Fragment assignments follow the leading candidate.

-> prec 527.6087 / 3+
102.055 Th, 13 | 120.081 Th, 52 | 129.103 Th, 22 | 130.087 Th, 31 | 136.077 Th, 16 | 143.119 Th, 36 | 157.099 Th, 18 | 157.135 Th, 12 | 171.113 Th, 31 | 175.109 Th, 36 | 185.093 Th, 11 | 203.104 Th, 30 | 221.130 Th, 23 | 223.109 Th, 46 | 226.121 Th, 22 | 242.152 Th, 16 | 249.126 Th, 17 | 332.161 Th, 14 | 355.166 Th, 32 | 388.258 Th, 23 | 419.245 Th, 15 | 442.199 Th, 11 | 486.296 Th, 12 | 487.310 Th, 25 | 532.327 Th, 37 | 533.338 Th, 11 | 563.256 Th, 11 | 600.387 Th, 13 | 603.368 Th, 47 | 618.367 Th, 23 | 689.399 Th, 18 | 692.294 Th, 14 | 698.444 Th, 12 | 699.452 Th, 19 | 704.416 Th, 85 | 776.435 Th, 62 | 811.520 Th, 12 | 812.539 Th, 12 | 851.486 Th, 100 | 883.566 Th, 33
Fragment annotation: 102.055 = Imm-E, 129.103 = y1-H2O, 130.087 = y1-NH3, 136.077 = Imm-Y, 223.109 = a2, 355.166 = int. PQE, 388.258 = y3, 442.199 = int. SPQE, 563.256 = b5, 618.367 = y5, 689.399 = y6, 692.294 = b6, 776.435 = y7
Candidates, best first:
1. SYSPQEISAMVLQK, probability 0.90
Mass error: +8.0 ppm
Bond coverage: 6 of 13
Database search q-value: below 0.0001
Protein match: Chaperone protein DnaK (dnaK, A0A8S0WDN3)
Order not fixed by the main ion series: S1-Q5, M10-V11, L12-K14
Likely co-fragmented peptide: TTFTALMLR (2+, m/z 527.30): 203.104 = b2, 419.245 = y3, 532.327 = y4, 603.368 = y5, 704.416 = y6, 851.486 = y7

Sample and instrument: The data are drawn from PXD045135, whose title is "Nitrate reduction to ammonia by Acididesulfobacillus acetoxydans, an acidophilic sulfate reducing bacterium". The analysed material came from Acididesulfobacillus acetoxydans. Experimental condition: strain: DSM 29876; material: cells; medium: anoxic basal medium with glycerol and yeast extract; time: mid-exponential phase; treatment: nitrate as electron acceptor (20 mM nitrate). The protease here was trypsin. Run on Orbitrap Exploris 480, fragmented with HCD.